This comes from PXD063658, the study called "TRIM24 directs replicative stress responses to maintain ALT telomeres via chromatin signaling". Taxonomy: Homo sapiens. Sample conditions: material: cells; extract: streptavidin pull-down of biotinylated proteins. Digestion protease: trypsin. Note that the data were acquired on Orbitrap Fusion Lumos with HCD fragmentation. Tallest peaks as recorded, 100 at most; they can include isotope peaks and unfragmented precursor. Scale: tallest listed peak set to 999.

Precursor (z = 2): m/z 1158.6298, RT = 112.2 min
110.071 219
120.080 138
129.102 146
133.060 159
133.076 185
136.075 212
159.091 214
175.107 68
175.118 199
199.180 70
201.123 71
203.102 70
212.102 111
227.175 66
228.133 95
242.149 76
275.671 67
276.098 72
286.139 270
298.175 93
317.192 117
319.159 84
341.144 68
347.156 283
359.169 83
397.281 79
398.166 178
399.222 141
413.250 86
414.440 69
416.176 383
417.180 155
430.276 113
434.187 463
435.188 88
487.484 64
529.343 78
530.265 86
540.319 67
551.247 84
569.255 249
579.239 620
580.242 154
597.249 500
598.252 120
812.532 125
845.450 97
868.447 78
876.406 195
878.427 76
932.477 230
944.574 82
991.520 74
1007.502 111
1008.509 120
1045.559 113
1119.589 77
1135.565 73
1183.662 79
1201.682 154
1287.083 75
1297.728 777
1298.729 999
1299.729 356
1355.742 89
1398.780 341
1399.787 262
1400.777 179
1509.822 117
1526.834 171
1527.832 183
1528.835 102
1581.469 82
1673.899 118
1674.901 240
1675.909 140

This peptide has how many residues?
Residues: 21.

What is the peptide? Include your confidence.
LLDGLMFQTPQEMGLIVIAAR (confident, 99%)

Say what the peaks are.
1298.729: y12 isotope | 1297.728: y12 | 1299.729: y12 2nd isotope | 1398.780: y13 | 286.139: internal LDG | 1399.787: y13 isotope | 175.118: y1 | 1527.832: y14 isotope | 1526.834: y14 | 417.180: internal DGLM | 399.222: b4 | 120.080: imm F | 812.532: y8 | 1673.899: y15 | 317.192: y3 | 430.276: y4 | 1528.835: y14 2nd isotope | 413.250: y4-NH3 | 397.281: internal IVIA | 529.343: y5 | 199.180: a2 | 227.175: b2